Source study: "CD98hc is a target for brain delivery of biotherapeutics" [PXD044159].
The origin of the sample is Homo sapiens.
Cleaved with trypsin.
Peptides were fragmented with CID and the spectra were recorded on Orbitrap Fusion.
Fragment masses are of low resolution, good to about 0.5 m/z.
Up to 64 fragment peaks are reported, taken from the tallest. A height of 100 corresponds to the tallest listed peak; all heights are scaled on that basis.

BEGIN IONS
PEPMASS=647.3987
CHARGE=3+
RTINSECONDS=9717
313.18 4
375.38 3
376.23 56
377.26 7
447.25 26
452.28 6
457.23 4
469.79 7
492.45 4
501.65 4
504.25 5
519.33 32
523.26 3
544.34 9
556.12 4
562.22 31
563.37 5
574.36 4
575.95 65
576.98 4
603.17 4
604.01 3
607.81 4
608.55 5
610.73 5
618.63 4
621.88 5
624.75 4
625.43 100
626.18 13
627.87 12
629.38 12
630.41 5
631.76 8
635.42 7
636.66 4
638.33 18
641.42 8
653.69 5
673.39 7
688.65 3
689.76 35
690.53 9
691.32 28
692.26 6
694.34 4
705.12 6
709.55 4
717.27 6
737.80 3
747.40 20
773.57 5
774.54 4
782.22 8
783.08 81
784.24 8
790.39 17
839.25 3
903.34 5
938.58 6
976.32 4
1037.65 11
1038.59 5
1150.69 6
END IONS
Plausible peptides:
* [+229.1629]-LLTPNAVVIVEDAK[+229.1629] | very high, 99%
Modifications: a TMT 6/10/11-plex tag on the N-terminus and a TMT 6/10/11-plex tag on K14
Chemical formula: C83[13C]8H156N18[15N]2O25
Calculated mass: 1939.1760 Da
Precursor error: -0.9 ppm
Cleavages seen: 7 of 13
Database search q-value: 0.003
Protein: Unconventional myosin-Ic (MYO1C, O00159)
Protein's organism: Homo sapiens
Observed mass: 1939.174 Da
Order not fixed by the main ion series: L1-V7
Peak labels:
m/z 376.23: y1
m/z 377.26: y1 M+1
m/z 447.25: y2
m/z 469.79: b7^2
m/z 519.33: b8^2
m/z 544.34: y3-H2O
m/z 562.22: y3
m/z 563.37: y3 M+1
m/z 575.95: b9^2
m/z 625.43: b10^2
m/z 641.42: prec-H2O^3
m/z 673.39: y4-H2O
m/z 689.76: b11^2
m/z 691.32: y4
m/z 747.40: b12^2
m/z 783.08: b13^2
m/z 790.39: y5
m/z 938.58: b7
m/z 1037.65: b8
m/z 1038.59: b8 M+1
m/z 1150.69: b9